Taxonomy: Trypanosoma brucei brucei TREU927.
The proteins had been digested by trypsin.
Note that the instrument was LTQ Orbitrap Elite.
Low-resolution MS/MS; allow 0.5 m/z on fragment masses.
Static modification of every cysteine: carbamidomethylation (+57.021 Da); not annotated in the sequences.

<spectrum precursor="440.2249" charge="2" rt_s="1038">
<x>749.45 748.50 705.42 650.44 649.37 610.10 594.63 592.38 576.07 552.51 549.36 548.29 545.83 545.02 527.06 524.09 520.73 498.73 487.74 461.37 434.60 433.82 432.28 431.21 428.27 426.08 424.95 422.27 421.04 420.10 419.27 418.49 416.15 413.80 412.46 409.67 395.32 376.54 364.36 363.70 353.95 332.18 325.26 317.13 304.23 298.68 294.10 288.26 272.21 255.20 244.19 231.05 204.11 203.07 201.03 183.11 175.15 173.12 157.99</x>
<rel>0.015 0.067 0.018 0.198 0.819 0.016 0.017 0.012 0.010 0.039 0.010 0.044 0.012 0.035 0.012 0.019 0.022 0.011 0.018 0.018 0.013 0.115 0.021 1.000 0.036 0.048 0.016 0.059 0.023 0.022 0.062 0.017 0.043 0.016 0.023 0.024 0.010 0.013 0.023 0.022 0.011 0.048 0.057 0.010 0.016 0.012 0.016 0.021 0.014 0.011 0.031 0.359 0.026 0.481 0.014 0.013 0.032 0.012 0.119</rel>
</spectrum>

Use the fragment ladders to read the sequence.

The precursor at m/z 440.2249, charge 2+, has a neutral mass of 878.435 Da.

The y-ion series, read from the C-terminus, with a start of 19.018 (water plus a proton):
y1 175.15: +156.13 = R
y2 288.26: +113.11 = L/I
y3 419.27: +131.01 = M
y4 548.29: +129.02 = E
y5 649.37: +101.08 = T
y6 748.50: +99.13 = V
From the final y ion to the whole peptide (MH+): 130.94 = M

The b ladder begins at 1.007 (a proton) and is read from the N-terminus:
b2 231.05: +230.04 = a gap that fits D + D, or E + T, or M + V (order open)
b3 332.18: +101.13 = T

Peptide matched to the spectrum: MVTEMIR, computed mass 878.435 Da. The masses do not tell L from I, so that choice is not read from the ladders.

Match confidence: very strong
What each peak is: 175.15 = y1, 203.07 = a2, 231.05 = b2, 288.26 = y2, 325.26 = y5++, 332.18 = b3, 419.27 = y3, 420.10 = y3 13C, 431.21 = p-H2O++, 548.29 = y4, 549.36 = y4 13C, 649.37 = y5, 650.44 = y5 13C, 748.50 = y6, 749.45 = y6 13C